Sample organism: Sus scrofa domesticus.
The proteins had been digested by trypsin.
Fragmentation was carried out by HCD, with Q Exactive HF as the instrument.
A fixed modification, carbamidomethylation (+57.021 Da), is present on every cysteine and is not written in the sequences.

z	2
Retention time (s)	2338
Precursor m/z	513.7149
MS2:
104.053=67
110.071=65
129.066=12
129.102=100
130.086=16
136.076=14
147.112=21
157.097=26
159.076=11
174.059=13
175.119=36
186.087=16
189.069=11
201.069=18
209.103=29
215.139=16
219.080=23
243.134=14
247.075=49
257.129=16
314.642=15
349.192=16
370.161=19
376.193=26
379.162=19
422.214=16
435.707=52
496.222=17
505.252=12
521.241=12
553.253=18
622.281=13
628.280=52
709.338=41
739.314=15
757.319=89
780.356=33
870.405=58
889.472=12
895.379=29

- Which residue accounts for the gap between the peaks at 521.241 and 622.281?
  The gap amounts to 101.040; the matching residue is threonine (T) at residue mass 101.048.

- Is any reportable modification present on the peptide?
  No.

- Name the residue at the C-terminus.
  K, lysine.

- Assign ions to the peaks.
  147.11 y1; 349.19 y3; 521.24 y5; 622.28 y6; 780.36 y8; 895.38 y9; 247.08 b2; 129.10 y1-H2O; 130.09 y1-NH3; 219.08 a2; 104.05 imm. M

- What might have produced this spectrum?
  MDASTGDAMK
Posterior probability: 99%